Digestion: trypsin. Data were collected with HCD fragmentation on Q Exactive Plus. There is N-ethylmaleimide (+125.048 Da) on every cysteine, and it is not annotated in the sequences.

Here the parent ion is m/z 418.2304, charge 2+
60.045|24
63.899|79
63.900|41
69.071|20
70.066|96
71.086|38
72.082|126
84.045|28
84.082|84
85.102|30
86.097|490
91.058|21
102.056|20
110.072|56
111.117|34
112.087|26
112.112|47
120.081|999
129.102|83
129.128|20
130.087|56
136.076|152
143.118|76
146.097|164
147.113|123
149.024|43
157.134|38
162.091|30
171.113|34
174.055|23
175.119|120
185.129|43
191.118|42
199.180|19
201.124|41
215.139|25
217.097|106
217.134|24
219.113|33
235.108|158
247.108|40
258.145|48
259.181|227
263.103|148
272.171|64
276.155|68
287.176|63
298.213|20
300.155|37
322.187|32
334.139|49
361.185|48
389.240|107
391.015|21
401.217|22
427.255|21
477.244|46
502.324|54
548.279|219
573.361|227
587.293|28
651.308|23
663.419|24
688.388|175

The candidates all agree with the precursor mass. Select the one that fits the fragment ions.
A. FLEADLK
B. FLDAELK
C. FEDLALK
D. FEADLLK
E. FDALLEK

E
Matched b and y ions by option: 2 for A, 3 for B, 2 for C, 2 for D and 8 for E.

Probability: 99%
Marked peaks:
120.081 → imm F
86.097 → imm L/I
573.361 → y5
688.388 → y6
235.108 → a2
263.103 → b2
147.113 → y1
389.240 → y3
84.082 → imm K-NH3
129.102 → y1-H2O
276.155 → y2
130.087 → y1-NH3
502.324 → y4
334.139 → b3
258.145 → y2-H2O
185.129 → AL internal
157.134 → AL-CO internal
300.155 → DAL internal
84.045 → imm E-H2O
427.255 → ALLE internal
298.213 → ALL internal
102.056 → imm E